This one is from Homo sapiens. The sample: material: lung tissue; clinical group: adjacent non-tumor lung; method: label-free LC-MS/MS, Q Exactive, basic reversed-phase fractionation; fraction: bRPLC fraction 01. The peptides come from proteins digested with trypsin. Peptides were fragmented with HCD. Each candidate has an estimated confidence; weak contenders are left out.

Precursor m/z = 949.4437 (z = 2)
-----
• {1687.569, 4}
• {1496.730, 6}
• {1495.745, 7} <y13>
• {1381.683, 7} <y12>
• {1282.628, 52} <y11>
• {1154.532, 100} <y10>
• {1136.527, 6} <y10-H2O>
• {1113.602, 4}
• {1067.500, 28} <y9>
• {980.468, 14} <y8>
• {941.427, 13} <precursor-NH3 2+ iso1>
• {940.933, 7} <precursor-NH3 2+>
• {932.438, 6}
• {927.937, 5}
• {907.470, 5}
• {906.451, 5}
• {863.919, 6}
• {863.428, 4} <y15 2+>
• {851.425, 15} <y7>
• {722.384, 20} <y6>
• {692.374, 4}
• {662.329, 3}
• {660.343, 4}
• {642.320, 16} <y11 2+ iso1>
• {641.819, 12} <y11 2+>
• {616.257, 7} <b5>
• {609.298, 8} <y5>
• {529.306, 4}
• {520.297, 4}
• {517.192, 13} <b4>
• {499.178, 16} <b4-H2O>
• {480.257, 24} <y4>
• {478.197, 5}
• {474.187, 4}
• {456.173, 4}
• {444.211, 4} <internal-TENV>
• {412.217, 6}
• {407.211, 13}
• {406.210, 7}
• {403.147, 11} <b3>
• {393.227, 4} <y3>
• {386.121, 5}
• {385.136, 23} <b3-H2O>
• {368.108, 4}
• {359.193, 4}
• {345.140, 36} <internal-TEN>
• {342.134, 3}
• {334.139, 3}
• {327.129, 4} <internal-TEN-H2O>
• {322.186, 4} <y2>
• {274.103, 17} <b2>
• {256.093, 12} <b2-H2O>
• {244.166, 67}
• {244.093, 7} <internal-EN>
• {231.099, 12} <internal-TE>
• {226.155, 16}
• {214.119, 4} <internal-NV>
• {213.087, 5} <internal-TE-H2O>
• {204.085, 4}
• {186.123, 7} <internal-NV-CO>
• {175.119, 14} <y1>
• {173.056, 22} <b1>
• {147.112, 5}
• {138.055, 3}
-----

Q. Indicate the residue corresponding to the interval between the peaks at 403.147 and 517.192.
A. The gap is 114.045, which matches asparagine (N), residue mass 114.043.

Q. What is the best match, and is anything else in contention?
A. [Carbamyl]-ETENVKSSEEIESAFR (99%)

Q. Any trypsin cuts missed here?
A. 1, namely after K6.

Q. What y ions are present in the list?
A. y1, y2, y3, y4, y5, y6, y7, y8, y9, y10, y11, y12, y13 and y15.